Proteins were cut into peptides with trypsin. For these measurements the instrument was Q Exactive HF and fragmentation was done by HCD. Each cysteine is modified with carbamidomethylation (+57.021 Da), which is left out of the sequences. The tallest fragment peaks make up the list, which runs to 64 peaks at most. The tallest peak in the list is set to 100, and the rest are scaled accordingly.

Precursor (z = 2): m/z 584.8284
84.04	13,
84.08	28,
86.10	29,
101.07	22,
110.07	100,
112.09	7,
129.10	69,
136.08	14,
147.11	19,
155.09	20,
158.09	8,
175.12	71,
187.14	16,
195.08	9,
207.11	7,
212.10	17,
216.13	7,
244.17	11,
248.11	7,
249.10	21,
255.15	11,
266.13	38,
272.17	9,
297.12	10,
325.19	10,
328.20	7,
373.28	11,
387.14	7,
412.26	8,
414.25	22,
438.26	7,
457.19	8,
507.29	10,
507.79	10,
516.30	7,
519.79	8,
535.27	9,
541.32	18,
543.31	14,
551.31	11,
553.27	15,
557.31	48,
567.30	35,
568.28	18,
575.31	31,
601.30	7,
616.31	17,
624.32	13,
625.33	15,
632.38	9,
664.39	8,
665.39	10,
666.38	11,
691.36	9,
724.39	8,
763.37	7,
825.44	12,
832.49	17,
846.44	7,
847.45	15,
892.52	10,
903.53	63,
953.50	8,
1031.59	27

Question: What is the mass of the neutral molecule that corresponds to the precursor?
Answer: (m/z − 1.00728) × 2 = 1167.642 Da.

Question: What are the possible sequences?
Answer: HQASISELKR 0.99

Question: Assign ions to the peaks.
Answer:
imm(E-H2O) 84.04
imm(K-NH3) 84.08
imm(L/I) 86.10
imm(Q) 101.07
imm(H) 110.07
imm(R-NH3) 112.09
y1-NH3 158.09
y1 175.12
b2-H2O 248.11
b2-NH3 249.10
b2 266.13
y9-H2O++ 507.29
y9-NH3++ 507.79
y9++ 516.30
b6 624.32
y5 632.38
y7 832.49
y8 903.53
y9 1031.59

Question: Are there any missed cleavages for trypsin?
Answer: Uncut after K9; total 1.

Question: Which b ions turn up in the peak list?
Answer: b2 and b6.

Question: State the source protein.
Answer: Band 4.1-like protein 2 (EPB41L2, O43491), residues 644 to 653.